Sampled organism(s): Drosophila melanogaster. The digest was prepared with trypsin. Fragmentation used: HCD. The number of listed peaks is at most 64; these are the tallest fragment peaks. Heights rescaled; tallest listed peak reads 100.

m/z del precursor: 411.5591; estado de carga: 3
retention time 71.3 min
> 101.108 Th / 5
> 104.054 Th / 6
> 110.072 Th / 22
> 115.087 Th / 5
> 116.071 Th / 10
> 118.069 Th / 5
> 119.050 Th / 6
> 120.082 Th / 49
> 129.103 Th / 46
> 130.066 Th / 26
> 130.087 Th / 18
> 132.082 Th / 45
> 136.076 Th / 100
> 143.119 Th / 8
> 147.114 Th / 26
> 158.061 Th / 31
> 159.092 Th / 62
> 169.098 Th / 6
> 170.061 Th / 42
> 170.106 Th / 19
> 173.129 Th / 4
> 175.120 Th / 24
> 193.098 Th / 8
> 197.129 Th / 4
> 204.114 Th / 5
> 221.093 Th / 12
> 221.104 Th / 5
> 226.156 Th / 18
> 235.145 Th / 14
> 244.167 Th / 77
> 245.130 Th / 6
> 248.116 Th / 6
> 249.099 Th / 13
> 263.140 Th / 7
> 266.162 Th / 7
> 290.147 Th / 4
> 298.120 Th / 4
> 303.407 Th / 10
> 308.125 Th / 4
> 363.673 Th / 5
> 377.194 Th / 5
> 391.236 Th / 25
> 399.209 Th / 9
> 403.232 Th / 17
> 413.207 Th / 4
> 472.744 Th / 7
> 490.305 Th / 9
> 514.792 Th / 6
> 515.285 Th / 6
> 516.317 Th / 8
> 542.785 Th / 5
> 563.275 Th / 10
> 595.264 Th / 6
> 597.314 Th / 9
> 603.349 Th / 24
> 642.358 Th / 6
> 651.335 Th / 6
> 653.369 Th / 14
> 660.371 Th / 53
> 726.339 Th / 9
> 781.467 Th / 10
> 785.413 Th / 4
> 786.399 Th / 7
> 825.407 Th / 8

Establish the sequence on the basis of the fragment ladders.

Precursor record: m/z 411.5591 | charge 3+ | neutral mass 1231.655 Da.

Beginning at water plus a proton (19.018), read the y ions from the C-terminus:
y1 147.114: +128.096 = K
y2 244.167: +97.053 = P
y3 391.236: +147.069 = F
y4 490.305: +99.069 = V
y5 653.369: +163.064 = Y
y6 781.467: +128.098 = K
From the final y ion to the full peptide (MH+): 451.20 = an unassigned stretch

From these steps alone: [451.20 Da]KYVFPK.

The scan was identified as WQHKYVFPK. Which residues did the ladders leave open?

451.20 Da is WQH, whose residues add up to 451.197.
Peptide mass: 1231.650 Da (calculated).

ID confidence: very strong, 99%
Peak annotations:
- imm(K), 101.11
- imm(H), 110.07
- imm(F), 120.08
- y1-H2O, 129.10
- y1-NH3, 130.09
- imm(Y), 136.08
- y1, 147.11
- imm(W), 159.09
- y2-H2O, 226.16
- int. YV-CO, 235.15
- y2, 244.17
- int. FP, 245.13
- int. YV, 263.14
- int. HK, 266.16
- b2-NH3, 298.12
- b5-NH3²⁺, 363.67
- y3, 391.24
- b6-NH3²⁺, 413.21
- y4, 490.31
- y8-NH3²⁺, 515.29
- b4-NH3, 563.28
- y5, 653.37
- b5-NH3, 726.34
- y6, 781.47
- b6-NH3, 825.41